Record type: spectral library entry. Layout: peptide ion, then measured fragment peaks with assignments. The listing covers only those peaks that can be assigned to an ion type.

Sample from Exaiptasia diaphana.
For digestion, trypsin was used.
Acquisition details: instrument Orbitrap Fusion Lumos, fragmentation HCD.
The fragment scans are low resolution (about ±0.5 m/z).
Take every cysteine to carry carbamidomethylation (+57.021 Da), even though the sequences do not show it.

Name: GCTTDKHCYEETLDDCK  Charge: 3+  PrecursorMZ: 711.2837
(1172.57,25%) "y9"
(1009.53,30%) "y8"
(958.13,53%) "y15^2"
(907.65,33%) "y14^2"
(880.50,37%) "y7"
(799.62,22%) "y12^2"
(751.44,37%) "y6"
(735.55,24%) "y11^2"
(691.56,23%) "b11^2"
(650.37,45%) "y5"
(626.80,18%) "b10^2"
(537.37,40%) "y4"
(422.36,38%) "y3"
(307.43,100%) "y2"
(147.43,29%) "y1"
Estimated confidence: 99%

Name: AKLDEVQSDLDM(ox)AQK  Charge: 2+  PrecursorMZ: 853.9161
(1394.77,14%) "y12"
(1279.63,11%) "y11"
(1150.59,26%) "y10"
(1051.54,26%) "y9"
(1034.53,19%) "y9-NH3"
(924.49,13%) "y8 M+1"
(923.45,31%) "y8"
(818.51,10%) "y14^2 or y7-H2O"
(721.51,18%) "y6"
(656.43,18%) "b6"
(628.44,13%) "a6"
(608.30,15%) "y5"
(557.28,14%) "b5"
(493.31,21%) "y4"
(428.34,27%) "b4"
(346.27,14%) "y3"
(313.19,30%) "b3"
(295.27,20%) "b3-H2O"
(275.23,12%) "y2"
(258.16,15%) "y2-NH3"
(200.19,47%) "b2"
(147.11,11%) "y1"
(129.13,100%) "y1-H2O"
Estimated confidence: 99%

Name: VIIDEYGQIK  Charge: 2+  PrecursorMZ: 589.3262
(966.57,52%) "y8 M+1"
(965.56,84%) "y8"
(947.53,12%) "y8-H2O"
(853.50,27%) "y7 M+1"
(852.46,54%) "y7"
(738.53,11%) "y6 M+1"
(737.48,23%) "y6"
(705.45,11%) "a6"
(608.43,20%) "y5"
(580.29,12%) "parent-H2O^2"
(445.35,19%) "y4"
(371.22,13%) "y3-NH3"
(242.23,15%) "y2-H2O"
(213.17,51%) "b2"
(185.19,100%) "a2"
(147.11,21%) "y1"
(136.11,26%) "immonium Y"
(129.15,62%) "y1-H2O"
Estimated confidence: 99%

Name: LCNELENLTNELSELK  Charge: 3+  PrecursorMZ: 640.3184
(934.51,53%) "y8 M+1"
(933.52,100%) "y8"
(873.39,46%) "b7"
(856.39,31%) "b7-NH3"
(833.47,36%) "y7 M+1"
(832.49,99%) "y7"
(815.51,25%) "y7-NH3"
(759.38,25%) "b6"
(718.45,38%) "y6"
(630.41,34%) "b5"
(613.40,29%) "b5-NH3"
(612.35,25%) "b5-H2O"
(589.45,41%) "y5"
(517.23,54%) "b4"
(476.34,53%) "y4"
(458.41,23%) "y8-H2O^2 or y4-H2O"
(389.29,25%) "y3"
(274.19,31%) "b2"
(260.15,33%) "y2"
(147.13,30%) "y1"
(129.16,50%) "y1-H2O"
Estimated confidence: 99%

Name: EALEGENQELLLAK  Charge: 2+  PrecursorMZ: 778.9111
(1244.73,27%) "y11 M+1"
(1243.71,29%) "y11"
(1114.67,66%) "y10"
(1097.61,16%) "y10-NH3"
(1057.74,19%) "y9"
(928.60,28%) "y8"
(814.53,15%) "y7"
(686.47,25%) "y6"
(557.46,21%) "y5"
(444.37,33%) "y4"
(331.30,49%) "y3"
(314.14,25%) "b3"
(296.18,22%) "b3-H2O"
(218.19,42%) "y2"
(201.12,100%) "b2"
(183.12,36%) "b2-H2O"
(173.02,43%) "a2"
(147.16,38%) "y1"
(129.10,51%) "y1-H2O"
Estimated confidence: 99%